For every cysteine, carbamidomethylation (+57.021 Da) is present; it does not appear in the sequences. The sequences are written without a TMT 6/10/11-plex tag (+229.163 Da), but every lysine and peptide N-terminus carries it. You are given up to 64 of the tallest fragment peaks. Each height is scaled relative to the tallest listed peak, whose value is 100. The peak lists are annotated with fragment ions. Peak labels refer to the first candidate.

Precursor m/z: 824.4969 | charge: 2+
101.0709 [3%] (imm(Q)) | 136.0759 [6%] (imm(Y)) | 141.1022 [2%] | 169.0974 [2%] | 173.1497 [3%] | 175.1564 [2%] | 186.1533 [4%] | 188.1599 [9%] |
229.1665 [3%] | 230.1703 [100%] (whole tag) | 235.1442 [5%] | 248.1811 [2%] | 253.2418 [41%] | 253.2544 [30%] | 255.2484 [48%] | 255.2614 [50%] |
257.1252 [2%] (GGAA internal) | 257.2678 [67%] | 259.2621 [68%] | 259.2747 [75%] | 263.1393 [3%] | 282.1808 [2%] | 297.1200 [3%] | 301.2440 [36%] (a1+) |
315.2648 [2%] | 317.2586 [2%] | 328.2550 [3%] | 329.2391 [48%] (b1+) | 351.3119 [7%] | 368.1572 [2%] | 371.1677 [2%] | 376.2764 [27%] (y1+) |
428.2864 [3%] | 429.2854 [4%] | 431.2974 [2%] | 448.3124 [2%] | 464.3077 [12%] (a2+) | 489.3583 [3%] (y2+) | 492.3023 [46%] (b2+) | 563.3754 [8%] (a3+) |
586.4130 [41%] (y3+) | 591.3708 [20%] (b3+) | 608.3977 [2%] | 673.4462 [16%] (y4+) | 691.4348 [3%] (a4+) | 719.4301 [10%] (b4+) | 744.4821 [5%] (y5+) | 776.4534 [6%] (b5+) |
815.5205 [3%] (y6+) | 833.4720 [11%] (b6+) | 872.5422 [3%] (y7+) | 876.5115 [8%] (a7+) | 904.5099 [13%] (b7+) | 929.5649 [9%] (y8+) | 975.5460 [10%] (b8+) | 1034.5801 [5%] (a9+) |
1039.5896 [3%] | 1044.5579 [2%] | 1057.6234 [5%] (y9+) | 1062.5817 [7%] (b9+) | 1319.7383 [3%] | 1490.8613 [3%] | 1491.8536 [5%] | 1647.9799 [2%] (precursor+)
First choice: VYVQGGAASPLK
Assignment confidence: almost certain
Formula: C70[13C]8H128N16[15N]2O20
Mass error: +1.9 ppm
Backbone bonds with an ion: 11 of 11
From protein: Acetyl-CoA hydrolase (MGAL_10B032800, A0A8B6EXG2)
Protein positions: 823-834
Organism: Mytilus galloprovincialis
Precursor neutral mass: 1646.979 Da
Stretches of unproven order: none

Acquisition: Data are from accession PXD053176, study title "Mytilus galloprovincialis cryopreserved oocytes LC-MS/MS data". This one is from Mytilus galloprovincialis. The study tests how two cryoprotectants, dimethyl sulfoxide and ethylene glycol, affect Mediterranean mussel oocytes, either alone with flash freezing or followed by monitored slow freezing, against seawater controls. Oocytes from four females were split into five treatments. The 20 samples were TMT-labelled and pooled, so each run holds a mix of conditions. The sample: material: oocytes; multiplexed conditions: seawater control, DMSO 1.5 M, ethylene glycol 1.5 M, each cryoprotectant with flash freezing or monitored slow freezing; fraction: 6. Digestion enzyme: trypsin. Acquisition was done on LTQ Orbitrap Elite.